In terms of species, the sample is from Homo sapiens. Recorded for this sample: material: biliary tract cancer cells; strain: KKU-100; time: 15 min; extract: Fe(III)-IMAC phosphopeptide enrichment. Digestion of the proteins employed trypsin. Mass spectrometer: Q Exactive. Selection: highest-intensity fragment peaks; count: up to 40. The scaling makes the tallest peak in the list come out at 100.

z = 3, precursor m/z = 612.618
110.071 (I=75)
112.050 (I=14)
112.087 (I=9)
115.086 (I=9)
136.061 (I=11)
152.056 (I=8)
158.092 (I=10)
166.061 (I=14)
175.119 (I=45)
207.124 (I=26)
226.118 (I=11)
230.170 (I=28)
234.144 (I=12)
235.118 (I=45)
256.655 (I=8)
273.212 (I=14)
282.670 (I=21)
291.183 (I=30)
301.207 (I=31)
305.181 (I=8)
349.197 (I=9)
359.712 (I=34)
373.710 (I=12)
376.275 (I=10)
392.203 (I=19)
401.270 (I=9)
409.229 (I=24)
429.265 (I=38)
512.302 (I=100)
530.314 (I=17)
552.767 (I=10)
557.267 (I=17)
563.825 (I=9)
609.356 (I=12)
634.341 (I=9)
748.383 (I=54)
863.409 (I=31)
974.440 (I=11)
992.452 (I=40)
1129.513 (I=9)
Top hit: [+229.1629]-AQT[+79.9663]PHEDGGPQPHR
Confidence: 99%
PTMs: a TMT 6/10/11-plex tag on the N-terminus and phosphorylation on T3
Monoisotopic mass: 1834.8315 Da
Intensity explained: 74%
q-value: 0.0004
Protein: E3 ubiquitin-protein ligase TRIM56 (TRIM56, Q9BRZ2)
Precursor neutral mass: 1834.832 Da
Residues whose order the peaks leave open: T3-P4, P10-Q11, P12-H13
Annotated peaks:
b(3)-H3PO4: 512.302
imm(H): 110.071
y(7): 748.383
y(1): 175.119
int PH: 235.118
y(9): 992.452
b(2): 429.265
b(1): 301.207
y(8): 863.409
intact tag: 230.170
int PH-CO: 207.124
y(3): 409.229
y(3)-NH3: 392.203
a(1): 273.212
b(4)-H3PO4: 609.356
b(5)-H3PO4++: 373.710
y(9)-H2O: 974.440
int PQ: 226.118
b(9)-H3PO4++: 552.767
y(1)-NH3: 158.092
imm(R-NH3): 112.087
y(5): 634.341
y(10): 1129.513
a(2): 401.270